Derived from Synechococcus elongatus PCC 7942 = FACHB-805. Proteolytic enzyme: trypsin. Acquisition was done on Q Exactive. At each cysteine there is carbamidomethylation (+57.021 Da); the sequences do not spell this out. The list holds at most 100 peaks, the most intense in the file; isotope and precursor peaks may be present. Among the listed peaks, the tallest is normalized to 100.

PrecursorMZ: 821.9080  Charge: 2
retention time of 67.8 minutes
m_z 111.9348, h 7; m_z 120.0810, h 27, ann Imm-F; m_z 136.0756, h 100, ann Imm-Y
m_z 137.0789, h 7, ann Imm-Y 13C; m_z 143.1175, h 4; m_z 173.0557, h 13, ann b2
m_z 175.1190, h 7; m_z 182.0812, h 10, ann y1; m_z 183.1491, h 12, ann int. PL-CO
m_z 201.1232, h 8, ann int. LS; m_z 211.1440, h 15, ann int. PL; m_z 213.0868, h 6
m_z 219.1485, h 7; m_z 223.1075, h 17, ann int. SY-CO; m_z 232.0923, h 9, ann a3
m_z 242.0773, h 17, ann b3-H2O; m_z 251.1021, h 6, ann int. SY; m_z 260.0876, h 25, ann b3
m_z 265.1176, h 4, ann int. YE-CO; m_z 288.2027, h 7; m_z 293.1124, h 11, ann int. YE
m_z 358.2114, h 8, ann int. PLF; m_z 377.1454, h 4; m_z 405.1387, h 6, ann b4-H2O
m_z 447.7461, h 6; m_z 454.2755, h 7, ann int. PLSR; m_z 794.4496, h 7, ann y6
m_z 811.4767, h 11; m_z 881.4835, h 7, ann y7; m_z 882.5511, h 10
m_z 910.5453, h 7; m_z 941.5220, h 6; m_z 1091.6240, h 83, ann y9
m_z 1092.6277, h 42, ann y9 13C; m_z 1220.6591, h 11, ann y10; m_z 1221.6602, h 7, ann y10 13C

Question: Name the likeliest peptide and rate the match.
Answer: DGSYEPLSRPLFVY (prob. 99%)

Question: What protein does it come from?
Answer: Phosphate-binding protein (Synpcc7942_2444, Q31KE5), residues 254 to 267.

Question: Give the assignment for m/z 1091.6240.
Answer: m/z 1091.6240: y9, the last 9 residues (PLSRPLFVY), charge 1+.